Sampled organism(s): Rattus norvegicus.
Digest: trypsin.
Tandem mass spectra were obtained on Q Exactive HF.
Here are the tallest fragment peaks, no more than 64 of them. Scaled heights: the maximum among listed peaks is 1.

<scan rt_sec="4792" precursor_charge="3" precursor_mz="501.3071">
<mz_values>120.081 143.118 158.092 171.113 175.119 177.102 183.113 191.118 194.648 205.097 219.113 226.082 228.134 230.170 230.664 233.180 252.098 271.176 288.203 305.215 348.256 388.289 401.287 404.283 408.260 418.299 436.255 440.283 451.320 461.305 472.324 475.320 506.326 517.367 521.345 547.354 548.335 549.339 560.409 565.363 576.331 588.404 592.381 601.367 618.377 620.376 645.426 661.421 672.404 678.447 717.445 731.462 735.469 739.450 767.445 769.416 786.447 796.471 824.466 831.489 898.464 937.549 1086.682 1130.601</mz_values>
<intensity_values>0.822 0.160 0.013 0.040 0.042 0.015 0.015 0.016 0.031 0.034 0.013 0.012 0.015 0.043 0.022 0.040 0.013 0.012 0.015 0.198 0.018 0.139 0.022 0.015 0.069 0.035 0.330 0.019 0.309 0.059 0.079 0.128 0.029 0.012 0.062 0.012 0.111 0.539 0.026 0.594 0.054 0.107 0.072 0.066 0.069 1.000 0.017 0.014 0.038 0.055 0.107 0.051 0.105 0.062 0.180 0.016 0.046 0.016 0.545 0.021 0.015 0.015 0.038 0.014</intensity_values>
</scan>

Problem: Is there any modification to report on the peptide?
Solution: Yes, this peptide carries a TMTpro tag on the N-terminus and a TMTpro tag on K8.

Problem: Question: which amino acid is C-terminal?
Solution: K = lysine.

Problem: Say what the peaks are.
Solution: 120.081 imm F | 143.118 internal GL-CO | 171.113 internal GL | 177.102 internal FG-CO | 191.118 internal AF-CO | 205.097 internal FG | 219.113 internal AF | 228.134 internal LN | 305.215 whole tag | 408.260 a1 | 436.255 b1 | 451.320 y1 | 521.345 a2 | 547.354 y2-H2O | 548.335 y2-NH3 | 549.339 b2 | 565.363 y2 | 592.381 a3 | 620.376 b3 | 661.421 y3-NH3 | 678.447 y3 | 735.469 y4 | 739.450 a4 | 767.445 b4 | 796.471 a5 | 824.466 b5 | 937.549 b6

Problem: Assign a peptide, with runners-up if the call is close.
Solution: (tmtpro)-MLAFGLNK(tmtpro)
Est. probability: 0.99

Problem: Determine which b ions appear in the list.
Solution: b1, b2, b3, b4, b5 and b6.

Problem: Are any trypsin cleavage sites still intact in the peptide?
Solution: No, none.

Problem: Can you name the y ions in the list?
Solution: y1, y2, y3 and y4.